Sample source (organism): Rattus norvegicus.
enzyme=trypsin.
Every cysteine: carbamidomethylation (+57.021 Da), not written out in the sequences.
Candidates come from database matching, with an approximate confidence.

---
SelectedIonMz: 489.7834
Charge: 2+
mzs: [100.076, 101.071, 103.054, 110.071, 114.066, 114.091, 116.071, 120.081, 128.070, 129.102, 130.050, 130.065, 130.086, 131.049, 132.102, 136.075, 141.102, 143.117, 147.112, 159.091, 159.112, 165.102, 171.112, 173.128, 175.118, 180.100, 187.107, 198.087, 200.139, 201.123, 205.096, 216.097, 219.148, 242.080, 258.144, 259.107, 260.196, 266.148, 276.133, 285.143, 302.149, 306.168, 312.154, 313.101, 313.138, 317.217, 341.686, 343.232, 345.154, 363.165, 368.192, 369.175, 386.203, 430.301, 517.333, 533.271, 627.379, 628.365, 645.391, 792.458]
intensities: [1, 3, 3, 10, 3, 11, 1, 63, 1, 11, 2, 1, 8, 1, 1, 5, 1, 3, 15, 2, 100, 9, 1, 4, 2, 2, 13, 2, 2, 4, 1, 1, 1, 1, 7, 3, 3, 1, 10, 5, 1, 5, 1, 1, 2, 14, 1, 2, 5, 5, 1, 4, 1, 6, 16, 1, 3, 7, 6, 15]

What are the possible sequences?
SVFQSIGLK
How sure: 0.99
Lower-ranked matches: nothing close

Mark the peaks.
* 159.112 = a2
* 120.081 = imm F
* 517.333 = y5
* 792.458 = y7
* 147.112 = y1
* 317.217 = y3
* 187.107 = b2
* 129.102 = y1-H2O
* 276.133 = int. FQ
* 130.086 = y1-NH3
* 258.144 = int. SIG
* 628.365 = y6-NH3
* 430.301 = y4
* 645.391 = y6
* 363.165 = int. FQS
* 345.154 = int. FQS-H2O
* 173.128 = int. SI-CO
* 201.123 = int. SI
* 101.071 = imm Q
* 143.117 = int. IG-CO
* 260.196 = y2
* 627.379 = y6-H2O
* 198.087 = int. QS-H2O
* 216.097 = int. QS
* 171.112 = int. IG
* 386.203 = int. QSIG

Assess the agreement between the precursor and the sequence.
The mass error is -2.4 ppm, as the calculated m/z is 489.7846.

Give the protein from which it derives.
Alpha-1-macroglobulin (A1m, Q63041), residues 668 to 676; number of other genes with the same peptide: 1.